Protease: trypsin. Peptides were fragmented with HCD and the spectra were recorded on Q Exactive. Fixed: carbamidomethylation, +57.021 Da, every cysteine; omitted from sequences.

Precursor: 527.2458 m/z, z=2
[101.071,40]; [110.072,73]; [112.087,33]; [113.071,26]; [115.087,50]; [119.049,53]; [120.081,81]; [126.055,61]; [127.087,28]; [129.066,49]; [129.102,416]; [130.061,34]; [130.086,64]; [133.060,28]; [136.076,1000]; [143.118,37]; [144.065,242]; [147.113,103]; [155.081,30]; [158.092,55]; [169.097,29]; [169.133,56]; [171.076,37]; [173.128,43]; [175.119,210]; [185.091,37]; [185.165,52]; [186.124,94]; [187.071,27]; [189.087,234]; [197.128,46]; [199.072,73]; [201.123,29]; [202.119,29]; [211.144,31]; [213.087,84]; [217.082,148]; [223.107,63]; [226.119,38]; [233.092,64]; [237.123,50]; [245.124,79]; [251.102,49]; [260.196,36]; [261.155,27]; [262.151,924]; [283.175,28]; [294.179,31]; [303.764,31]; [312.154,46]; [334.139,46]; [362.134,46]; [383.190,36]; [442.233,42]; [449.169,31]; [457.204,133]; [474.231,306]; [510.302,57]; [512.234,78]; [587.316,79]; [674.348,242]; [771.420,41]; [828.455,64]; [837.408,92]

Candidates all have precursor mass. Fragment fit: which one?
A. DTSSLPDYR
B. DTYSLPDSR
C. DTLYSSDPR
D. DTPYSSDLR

Answer: B

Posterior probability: 0.99
Marked peaks:
175.12	y1 +R
262.15	y2 +S
474.23	y4 +PD
587.32	y5 +L
674.35	y6 +S
837.41	y7 +Y
217.08	b2 +DT
158.09	y1-NH3
245.12	y2-NH3
457.20	y4-NH3
199.07	b2-H2O
362.13	b3-H2O
449.17	b4-H2O
189.09	a2
173.13	int. SL-CO
185.09	int. PD-CO
201.12	int. SL
211.14	int. LP
213.09	int. PD
223.11	int. YS-CO
233.09	int. YS-H2O
251.10	int. YS
112.09	immonium R-NH3
136.08	immonium Y